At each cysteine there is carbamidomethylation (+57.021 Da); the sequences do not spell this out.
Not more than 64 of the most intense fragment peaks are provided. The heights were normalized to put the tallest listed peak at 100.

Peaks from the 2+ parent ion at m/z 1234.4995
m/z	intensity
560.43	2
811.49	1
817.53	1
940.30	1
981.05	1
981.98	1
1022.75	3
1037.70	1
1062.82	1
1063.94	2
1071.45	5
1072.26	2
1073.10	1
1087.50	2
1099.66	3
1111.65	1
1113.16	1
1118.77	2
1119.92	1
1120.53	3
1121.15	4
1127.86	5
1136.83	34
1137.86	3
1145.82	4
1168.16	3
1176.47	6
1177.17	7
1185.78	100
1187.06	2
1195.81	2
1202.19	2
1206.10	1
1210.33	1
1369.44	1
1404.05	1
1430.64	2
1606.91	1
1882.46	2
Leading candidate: IDYQQYEFS(+79.97)DS(+79.97)DKEATGLAK
Match confidence: 85%
Mods: phosphorylation on S9 and phosphorylation on S11
Chemical formula: C101H152N24O44P2
Mass error: -1.0 ppm
Share of listed intensity explained: 54%
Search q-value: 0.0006
Observed mass: 2466.984 Da
Order taken from the database: I1-D2, Y3-D10, S11-D12, K13-E14, A15-K20
Peak assignments: 560.43 [y6]; 817.53 [y8]; 1071.45 [y18-H3PO4^2]; 1099.66 [y10]; 1120.53 [y18^2]; 1185.78 [prec-H3PO4^2]; 1430.64 [y13-H3PO4]

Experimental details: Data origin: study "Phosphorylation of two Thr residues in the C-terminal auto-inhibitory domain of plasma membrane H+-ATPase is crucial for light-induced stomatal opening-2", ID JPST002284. The biological material was derived from Arabidopsis thaliana. Experimental condition: material: guard cell protoplasts; extract: phosphopeptide enrichment (HAMMOC titania). The peptides result from digestion with trypsin. Source instrument: LTQ Orbitrap. MS2 resolution: low (0.5 m/z tolerance).